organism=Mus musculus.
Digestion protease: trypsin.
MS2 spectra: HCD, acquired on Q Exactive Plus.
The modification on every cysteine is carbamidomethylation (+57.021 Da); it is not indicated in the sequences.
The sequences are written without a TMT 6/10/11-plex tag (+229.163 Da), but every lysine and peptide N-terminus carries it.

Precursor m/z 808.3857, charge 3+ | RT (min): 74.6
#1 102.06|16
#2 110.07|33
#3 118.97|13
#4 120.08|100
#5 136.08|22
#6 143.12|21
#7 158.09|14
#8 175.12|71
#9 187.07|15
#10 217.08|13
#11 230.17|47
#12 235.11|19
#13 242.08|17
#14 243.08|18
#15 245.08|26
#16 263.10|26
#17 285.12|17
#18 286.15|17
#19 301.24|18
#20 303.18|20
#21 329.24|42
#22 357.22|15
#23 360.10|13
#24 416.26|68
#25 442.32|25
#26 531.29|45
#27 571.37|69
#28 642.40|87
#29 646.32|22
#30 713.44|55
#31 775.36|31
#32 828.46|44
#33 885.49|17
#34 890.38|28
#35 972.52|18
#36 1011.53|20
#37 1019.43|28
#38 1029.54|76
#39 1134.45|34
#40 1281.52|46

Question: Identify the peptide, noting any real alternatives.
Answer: VLEAADGSGIFDEDEDDLQR
Estimated confidence: almost certain, 99%
Next best: none found

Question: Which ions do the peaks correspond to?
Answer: 120.08 (imm(F)) | 642.40 (b4) | 1029.54 (b9) | 175.12 (y1) | 571.37 (b3) | 416.26 (y3) | 713.44 (b5) | 230.17 (tag ion) | 1281.52 (y10) | 531.29 (y4) | 828.46 (b6) | 329.24 (b1) | 1134.45 (y9) | 775.36 (y6) | 1019.43 (y8) | 890.38 (y7) | 245.08 (internal DE) | 263.10 (internal FD) | 442.32 (b2) | 646.32 (y5) | 303.18 (y2) | 1011.53 (b9-H2O) | 235.11 (internal FD-CO) | 972.52 (b8) | 301.24 (a1) | 885.49 (b7) | 286.15 (y2-NH3) | 102.06 (imm(E)) | 187.07 (internal AD) | 158.09 (y1-NH3) | 360.10 (internal DED) | 217.08 (internal DE-CO)

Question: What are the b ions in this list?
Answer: b1, b2, b3, b4, b5, b6, b7, b8 and b9.

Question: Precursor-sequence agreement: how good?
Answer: We calculate m/z 808.3852, so the error is +0.6 ppm.

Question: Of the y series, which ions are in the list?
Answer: y1, y2, y3, y4, y5, y6, y7, y8, y9 and y10.

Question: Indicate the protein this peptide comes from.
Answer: Ataxin-3 (Atxn3, Q9CVD2), residues 212 to 231.